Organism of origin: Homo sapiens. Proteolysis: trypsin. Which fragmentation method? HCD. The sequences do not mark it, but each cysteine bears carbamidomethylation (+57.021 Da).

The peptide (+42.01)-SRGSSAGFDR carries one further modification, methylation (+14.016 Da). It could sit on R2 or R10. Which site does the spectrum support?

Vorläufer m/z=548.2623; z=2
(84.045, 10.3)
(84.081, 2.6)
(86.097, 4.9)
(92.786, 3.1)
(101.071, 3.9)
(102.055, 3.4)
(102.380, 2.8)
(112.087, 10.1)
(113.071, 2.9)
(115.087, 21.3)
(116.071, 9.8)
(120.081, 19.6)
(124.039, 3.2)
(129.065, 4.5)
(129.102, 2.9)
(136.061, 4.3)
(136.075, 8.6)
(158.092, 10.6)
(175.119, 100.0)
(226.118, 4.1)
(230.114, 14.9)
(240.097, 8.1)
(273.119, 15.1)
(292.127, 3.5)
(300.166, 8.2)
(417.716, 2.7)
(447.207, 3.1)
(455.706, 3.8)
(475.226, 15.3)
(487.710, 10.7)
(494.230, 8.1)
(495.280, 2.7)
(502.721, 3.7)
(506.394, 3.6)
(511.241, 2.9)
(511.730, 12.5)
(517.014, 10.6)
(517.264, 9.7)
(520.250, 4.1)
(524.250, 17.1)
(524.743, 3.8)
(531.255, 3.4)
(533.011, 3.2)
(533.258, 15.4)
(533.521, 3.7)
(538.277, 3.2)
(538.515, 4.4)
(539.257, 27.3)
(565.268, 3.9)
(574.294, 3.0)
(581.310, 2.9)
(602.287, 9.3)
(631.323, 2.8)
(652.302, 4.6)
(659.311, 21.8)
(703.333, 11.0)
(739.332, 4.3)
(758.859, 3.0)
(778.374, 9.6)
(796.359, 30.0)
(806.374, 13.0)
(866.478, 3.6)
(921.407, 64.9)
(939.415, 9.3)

The signal assigned to y1 at 175.119, y8 at 796.359 and b9 at 921.407 is compatible with R2 and not with R10. The site is R2: (+42.01)-SR(+14.02)GSSAGFDR.

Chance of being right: 99%
Fragment assignments: y1 175.119; b9 921.407; y8 796.359; parent-H2O^2 539.257; b7 659.311; imm. F 120.081; y9-NH3^2 475.226; y2-NH3 273.119; b8 806.374; y1-NH3 158.092; imm. R-NH3 112.087; b6 602.287; b2 300.166; y4 494.230; y6 652.302; internal AG 129.065; y7 739.332; y5 565.268; internal AG-CO 101.071; a1 102.055; b5 531.255; a6 574.294